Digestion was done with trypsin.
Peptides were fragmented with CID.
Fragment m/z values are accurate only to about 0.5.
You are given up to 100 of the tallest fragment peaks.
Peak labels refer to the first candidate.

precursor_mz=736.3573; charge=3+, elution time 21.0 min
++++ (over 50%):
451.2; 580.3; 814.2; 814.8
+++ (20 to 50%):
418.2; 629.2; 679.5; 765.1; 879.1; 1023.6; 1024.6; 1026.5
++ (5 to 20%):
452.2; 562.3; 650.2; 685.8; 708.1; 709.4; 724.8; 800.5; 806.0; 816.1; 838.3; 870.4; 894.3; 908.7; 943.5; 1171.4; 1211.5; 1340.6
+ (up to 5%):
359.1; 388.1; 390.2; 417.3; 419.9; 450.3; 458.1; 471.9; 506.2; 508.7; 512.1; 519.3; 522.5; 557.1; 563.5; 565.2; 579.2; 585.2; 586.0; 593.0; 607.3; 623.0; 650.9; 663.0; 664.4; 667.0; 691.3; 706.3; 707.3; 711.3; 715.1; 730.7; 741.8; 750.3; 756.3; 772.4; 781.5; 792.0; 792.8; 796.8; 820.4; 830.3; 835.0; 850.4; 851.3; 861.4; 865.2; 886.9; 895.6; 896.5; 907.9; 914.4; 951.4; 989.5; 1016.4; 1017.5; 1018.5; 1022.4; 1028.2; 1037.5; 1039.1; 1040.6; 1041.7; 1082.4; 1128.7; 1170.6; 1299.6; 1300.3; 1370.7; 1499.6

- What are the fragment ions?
  y1 +K[iTRAQ8plex] at 451.2, y3 +VE at 679.5, y5 +ND at 908.7, y6 +E at 1037.5, y7 2+ +F at 593.0, y9 +WE at 1499.6, b5 at 1023.6, b6 +F at 1170.6, b7 +E at 1299.6, b7 2+ at 650.2, b9 2+ +ND at 765.1, b11 2+ +VE at 879.1, b3-NH3 at 691.3, y2 or b2 at 580.3, b10 2+ or y10 2+ at 814.2, y1 isotope at 452.2

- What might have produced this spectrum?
  * [iTRAQ8plex]-DC[Carbamidomethyl]QWEFENDVEK[iTRAQ8plex]	0.99

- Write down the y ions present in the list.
  y1, y3, y5, y6, y7 and y9.